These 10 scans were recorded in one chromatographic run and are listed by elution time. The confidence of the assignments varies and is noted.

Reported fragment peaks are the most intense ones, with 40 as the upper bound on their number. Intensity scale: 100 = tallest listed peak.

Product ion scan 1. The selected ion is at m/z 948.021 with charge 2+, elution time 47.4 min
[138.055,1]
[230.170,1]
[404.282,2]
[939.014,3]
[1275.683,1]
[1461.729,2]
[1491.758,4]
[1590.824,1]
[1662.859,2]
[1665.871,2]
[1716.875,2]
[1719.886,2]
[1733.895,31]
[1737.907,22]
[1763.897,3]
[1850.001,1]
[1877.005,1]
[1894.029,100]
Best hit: [TMTpro]-VSEQTLQSASSK[TMTpro] with a sodium ion in place of a proton (+21.982 Da) (unlocalised) - 40%
Assigned peaks: 1491.758 is y11 | 939.014 is precursor-H2O(2+) | 404.282 is b1

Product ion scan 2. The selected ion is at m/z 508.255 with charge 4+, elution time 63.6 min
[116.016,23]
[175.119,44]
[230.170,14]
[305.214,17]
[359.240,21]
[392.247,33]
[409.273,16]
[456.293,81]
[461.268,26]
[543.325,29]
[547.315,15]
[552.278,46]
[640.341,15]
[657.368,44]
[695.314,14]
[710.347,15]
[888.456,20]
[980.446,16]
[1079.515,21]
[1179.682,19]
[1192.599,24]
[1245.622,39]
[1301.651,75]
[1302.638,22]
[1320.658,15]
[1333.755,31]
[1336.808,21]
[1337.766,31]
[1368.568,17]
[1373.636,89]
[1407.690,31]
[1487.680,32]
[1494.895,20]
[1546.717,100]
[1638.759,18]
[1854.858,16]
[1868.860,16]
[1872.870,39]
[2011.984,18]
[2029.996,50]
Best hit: [TMTpro]-SC[Carbamidomethyl]ASQLVLGDNSPALR and a calcium ion in place of two protons (+37.947 Da), position not fixed by the fragments - 90%
Source protein: Aspartate aminotransferase, cytoplasmic (Got1, P13221) | Species: Rattus norvegicus
Assigned peaks: 1373.636 is b10 | 456.293 is y4 | 2029.996 is precursor | 552.278 is b2 | 175.119 is y1 | 657.368 is y6 | 392.247 is b1 | 1487.680 is b11 | 1407.690 is y13 | 543.325 is y5 | 1192.599 is y11 | 1302.638 is y12-H2O | 359.240 is y3 | 1079.515 is y10 | 1638.759 is y15 | 305.214 is whole tag | 980.446 is y9 | 710.347 is b4 | 640.341 is y6-NH3 | 1320.658 is y12

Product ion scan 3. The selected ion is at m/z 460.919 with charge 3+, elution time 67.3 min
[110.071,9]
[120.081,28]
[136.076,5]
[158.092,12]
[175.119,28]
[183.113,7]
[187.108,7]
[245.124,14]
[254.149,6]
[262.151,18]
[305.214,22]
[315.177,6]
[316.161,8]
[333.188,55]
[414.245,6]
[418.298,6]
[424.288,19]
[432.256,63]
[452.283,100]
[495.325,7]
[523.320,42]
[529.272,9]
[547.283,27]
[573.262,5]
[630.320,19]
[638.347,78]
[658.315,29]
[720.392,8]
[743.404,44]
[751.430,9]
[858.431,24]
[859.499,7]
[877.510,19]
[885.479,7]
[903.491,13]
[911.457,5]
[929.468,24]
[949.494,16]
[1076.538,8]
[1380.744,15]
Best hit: [TMTpro]-FADLT[Dehydrated]DVASR - 85% / [TMTpro]-FADLTD[Dehydrated]VASR - 5%
Positional isomers that this scan does not fully resolve.
Formula: C55[13C]7H98N14[15N]2O19 | Source protein: Glial fibrillary acidic protein (Gfap, P47819) | Species: Rattus norvegicus | Order not shown by the fragments: none
Assigned peaks (top candidate): 452.283 is b1 | 638.347 is b3 | 432.256 is y4 | 333.188 is y3 | 743.404 is y7 | 523.320 is b2 | 120.081 is immonium F | 175.119 is y1 | 547.283 is y5 | 929.468 is y9 | 858.431 is y8 | 305.214 is whole tag | 424.288 is a1 | 630.320 is y6 | 262.151 is y2 | 949.494 is b6 | 1380.744 is precursor | 245.124 is y2-NH3 | 158.092 is y1-NH3 | 529.272 is y5-H2O | 751.430 is b4 | 316.161 is y3-NH3 | 495.325 is a2 | 414.245 is y4-H2O | 315.177 is y3-H2O | 911.457 is y9-H2O

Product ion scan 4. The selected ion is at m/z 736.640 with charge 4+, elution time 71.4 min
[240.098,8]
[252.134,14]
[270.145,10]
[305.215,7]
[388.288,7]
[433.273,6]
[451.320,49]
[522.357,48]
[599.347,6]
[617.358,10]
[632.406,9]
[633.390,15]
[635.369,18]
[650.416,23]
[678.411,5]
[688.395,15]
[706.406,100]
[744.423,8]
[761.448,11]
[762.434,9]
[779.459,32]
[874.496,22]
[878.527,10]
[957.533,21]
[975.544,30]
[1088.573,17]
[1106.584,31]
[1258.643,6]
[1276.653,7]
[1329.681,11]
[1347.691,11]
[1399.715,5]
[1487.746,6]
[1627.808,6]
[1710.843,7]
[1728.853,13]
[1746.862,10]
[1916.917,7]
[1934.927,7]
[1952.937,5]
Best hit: [TMTpro]-QTTAPATMST[Dehydrated]AASGTTMGLVEQAK[TMTpro] - 50% / [TMTpro]-QTTAPATMS[Dehydrated]TAASGTTMGLVEQAK[TMTpro] - 35%
Positional isomers that this scan does not fully resolve.
Source protein: Calcium/calmodulin-dependent protein kinase type II subunit beta (Camk2b, P08413) | Species: Rattus norvegicus
Assigned peaks (top candidate): 706.406 is b4 | 451.320 is y1 | 522.357 is y2 | 779.459 is y4 | 1106.584 is b8 | 975.544 is b7 | 650.416 is y3 | 874.496 is b6 | 957.533 is b7-H2O | 635.369 is b3 | 1088.573 is b8-H2O | 633.390 is y3-NH3 | 688.395 is b4-H2O | 252.134 is internal-TAP-H2O | 1329.681 is b11-H2O | 761.448 is y4-H2O | 1347.691 is b11 | 878.527 is y5 | 617.358 is b3-H2O | 270.145 is internal-TAP | 1746.862 is b16-H2O | 632.406 is y3-H2O | 762.434 is y4-NH3 | 1934.927 is b18-H2O | 305.215 is whole tag | 1276.653 is b10 | 433.273 is b1 | 1258.643 is b10-H2O | 1487.746 is b13-H2O | 1952.937 is b18 | 678.411 is a4

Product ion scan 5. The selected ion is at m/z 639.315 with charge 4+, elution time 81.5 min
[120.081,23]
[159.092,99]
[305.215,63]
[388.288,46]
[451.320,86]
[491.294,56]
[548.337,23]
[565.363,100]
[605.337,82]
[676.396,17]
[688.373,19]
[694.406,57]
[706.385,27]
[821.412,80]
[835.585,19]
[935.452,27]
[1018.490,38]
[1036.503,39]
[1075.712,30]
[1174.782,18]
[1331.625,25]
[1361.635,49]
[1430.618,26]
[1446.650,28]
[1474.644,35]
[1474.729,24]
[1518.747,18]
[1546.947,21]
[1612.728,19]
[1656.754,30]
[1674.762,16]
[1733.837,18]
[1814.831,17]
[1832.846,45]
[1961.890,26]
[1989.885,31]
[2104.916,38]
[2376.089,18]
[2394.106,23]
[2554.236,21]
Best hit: [TMTpro]-WNTDNTLGTEISWENK[TMTpro] with a calcium ion in place of two protons (+37.947 Da) (unlocalised) - 90%
Source protein: Non-selective voltage-gated ion channel VDAC3 (Vdac3, Q9R1Z0) | Species: Rattus norvegicus
Assigned peaks: 565.363 is y2 | 159.092 is immonium W | 451.320 is y1 | 605.337 is b2 | 821.412 is b4 | 305.215 is whole tag | 694.406 is y3 | 491.294 is b1 | 1036.503 is b6 | 1018.490 is b6-H2O | 1474.644 is b10 | 1989.885 is b14 | 1656.754 is b12-H2O | 1446.650 is a10 | 935.452 is b5 | 706.385 is b3 | 1961.890 is a14 | 548.337 is y2-NH3 | 2554.236 is precursor | 688.373 is b3-H2O | 1518.747 is y10 | 1733.837 is y12 | 676.396 is y3-H2O | 1674.762 is b12

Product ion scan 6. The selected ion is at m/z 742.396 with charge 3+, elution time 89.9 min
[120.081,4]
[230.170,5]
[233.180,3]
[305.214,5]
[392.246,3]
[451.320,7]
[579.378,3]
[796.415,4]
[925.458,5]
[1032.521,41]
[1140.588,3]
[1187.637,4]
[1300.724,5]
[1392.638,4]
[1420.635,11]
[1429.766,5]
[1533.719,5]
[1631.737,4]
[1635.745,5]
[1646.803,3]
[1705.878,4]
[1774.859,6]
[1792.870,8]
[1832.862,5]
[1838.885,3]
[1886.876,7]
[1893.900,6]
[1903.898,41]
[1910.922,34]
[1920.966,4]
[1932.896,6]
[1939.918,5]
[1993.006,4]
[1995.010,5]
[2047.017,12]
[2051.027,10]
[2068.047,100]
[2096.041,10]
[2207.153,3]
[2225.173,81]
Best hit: [TMTpro]-SQFEELC[Carbamidomethyl]AELLQK[TMTpro] with a sodium ion in place of a proton (+21.982 Da) (unlocalised) - 40%
Assigned peaks: 2225.173 is precursor | 1420.635 is b9 | 451.320 is y1 | 1774.859 is b12 | 1300.724 is y8 | 1533.719 is b10 | 925.458 is b5 | 305.214 is whole tag | 1429.766 is y9 | 1187.637 is y7 | 120.081 is immonium F | 1705.878 is y11 | 1392.638 is a9 | 796.415 is b4 | 1646.803 is b11 | 392.246 is b1 | 579.378 is y2

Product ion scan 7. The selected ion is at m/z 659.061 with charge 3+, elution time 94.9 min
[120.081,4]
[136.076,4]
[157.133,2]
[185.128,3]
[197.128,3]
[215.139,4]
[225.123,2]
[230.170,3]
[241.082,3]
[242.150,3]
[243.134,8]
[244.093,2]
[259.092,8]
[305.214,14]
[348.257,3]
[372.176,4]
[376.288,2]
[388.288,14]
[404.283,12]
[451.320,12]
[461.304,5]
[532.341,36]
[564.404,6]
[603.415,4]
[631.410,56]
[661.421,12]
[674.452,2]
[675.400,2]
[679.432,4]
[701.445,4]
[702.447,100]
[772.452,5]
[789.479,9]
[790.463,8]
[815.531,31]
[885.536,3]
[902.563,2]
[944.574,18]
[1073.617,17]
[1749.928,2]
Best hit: [TMTpro]-VQVALEELQD[Dehydrated]LK[TMTpro] - 80%
Assigned peaks: 702.447 is b4 | 631.410 is b3 | 532.341 is b2 | 815.531 is b5 | 944.574 is b6 | 1073.617 is b7 | 305.214 is whole tag | 661.421 is y3 | 451.320 is y1 | 404.283 is b1 | 789.479 is y4 | 243.134 is internal-LE | 259.092 is internal-EE | 564.404 is y2 | 772.452 is y4-NH3 | 215.139 is internal-LE-CO | 603.415 is a3 | 372.176 is internal-LEE | 241.082 is internal-EE-H2O | 242.150 is internal-LQ | 185.128 is internal-AL | 885.536 is y5-NH3 | 157.133 is internal-AL-CO | 376.288 is a1 | 902.563 is y5 | 225.123 is internal-LE-H2O | 674.452 is a4

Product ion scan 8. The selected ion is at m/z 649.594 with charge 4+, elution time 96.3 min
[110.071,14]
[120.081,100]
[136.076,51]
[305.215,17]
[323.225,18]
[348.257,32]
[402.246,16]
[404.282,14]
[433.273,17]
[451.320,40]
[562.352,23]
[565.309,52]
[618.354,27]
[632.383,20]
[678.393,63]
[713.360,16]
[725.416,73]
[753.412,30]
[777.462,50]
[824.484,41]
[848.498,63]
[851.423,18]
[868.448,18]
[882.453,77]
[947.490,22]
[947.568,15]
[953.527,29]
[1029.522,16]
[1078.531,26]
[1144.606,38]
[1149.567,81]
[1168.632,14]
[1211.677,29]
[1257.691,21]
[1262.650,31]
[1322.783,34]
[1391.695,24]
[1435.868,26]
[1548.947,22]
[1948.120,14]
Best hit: [TMTpro]-QGQYSPMAIE[Dehydrated]EQVAVIYAGVR - 20% / [TMTpro]-QGQYSPMAIEE[Dehydrated]QVAVIYAGVR - 15%
Positional isomers that this scan does not fully resolve.
Assigned peaks (top candidate): 1149.567 is b8-H2O | 678.393 is y6 | 848.498 is y8 | 565.309 is y5 | 136.076 is immonium Y | 777.462 is y7 | 1262.650 is b9-H2O | 618.354 is b3 | 1078.531 is b7-H2O | 1391.695 is b10 | 947.490 is b6-H2O | 868.448 is b5 | 851.423 is b5-NH3 | 305.215 is whole tag | 433.273 is b1 | 402.246 is y4 | 947.568 is y9

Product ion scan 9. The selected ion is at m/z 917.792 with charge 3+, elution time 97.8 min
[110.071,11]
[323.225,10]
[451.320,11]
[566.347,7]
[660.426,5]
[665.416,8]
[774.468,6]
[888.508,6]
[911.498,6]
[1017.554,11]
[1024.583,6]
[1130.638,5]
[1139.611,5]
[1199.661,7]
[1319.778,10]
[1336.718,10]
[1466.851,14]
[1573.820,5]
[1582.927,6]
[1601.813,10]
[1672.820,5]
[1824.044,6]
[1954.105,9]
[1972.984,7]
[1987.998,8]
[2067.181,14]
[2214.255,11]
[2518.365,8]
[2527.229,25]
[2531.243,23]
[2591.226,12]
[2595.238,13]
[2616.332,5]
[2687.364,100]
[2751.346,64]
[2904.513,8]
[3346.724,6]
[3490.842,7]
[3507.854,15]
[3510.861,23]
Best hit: not identified

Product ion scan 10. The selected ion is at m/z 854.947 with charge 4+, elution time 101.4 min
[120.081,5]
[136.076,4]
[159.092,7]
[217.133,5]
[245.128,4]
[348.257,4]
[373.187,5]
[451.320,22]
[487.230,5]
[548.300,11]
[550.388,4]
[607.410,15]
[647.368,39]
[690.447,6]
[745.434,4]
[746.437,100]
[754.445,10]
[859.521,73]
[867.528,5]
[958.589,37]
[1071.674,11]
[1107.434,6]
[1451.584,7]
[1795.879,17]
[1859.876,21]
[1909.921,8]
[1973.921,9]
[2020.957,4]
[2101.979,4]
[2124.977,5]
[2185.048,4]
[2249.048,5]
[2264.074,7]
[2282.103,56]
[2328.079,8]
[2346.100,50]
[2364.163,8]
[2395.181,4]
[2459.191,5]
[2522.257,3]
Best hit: [TMTpro]-AGDVVLVIPFQNPEEQDEGWLM[Oxidation]GVK[TMTpro] plus a sodium ion in place of a proton (+21.982 Da), site not determined - 90%
Source protein: Myc box-dependent-interacting protein 1 (Bin1, O08839) | Species: Rattus norvegicus
Assigned peaks: 746.437 is b5 | 859.521 is b6 | 2282.103 is y17-CH4SO | 2346.100 is y17 | 647.368 is b4 | 958.589 is b7 | 451.320 is y1 | 1859.876 is y13 | 1795.879 is y13-CH4SO | 607.410 is y3 | 1071.674 is b8 | 548.300 is b3 | 754.445 is y4 | 1973.921 is y14 | 1909.921 is y14-CH4SO | 2364.163 is b19 | 2328.079 is y17-H2O | 159.092 is immonium W | 690.447 is y4-CH4SO | 373.187 is internal-PFQ | 217.133 is internal-PF-CO | 2249.048 is y16 | 487.230 is internal-PFQN | 2459.191 is y18 | 120.081 is immonium F | 867.528 is y5 | 348.257 is a1 | 2101.979 is y15 | 245.128 is internal-PF | 2395.181 is y18-CH4SO | 2185.048 is y16-CH4SO | 550.388 is y2

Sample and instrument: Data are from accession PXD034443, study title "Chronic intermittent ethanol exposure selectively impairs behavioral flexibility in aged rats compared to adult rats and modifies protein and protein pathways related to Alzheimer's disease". The sample analysed here came from Rattus norvegicus. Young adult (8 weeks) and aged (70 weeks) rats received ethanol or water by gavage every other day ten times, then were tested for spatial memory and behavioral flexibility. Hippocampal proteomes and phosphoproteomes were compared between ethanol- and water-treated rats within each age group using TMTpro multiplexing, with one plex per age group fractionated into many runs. Sample details: material: hippocampus; time: aged (70 weeks old at start); tmt mix: ethanol gavage and water gavage rats; fraction: 2. enzyme=trypsin. Which instrument? Q Exactive HF.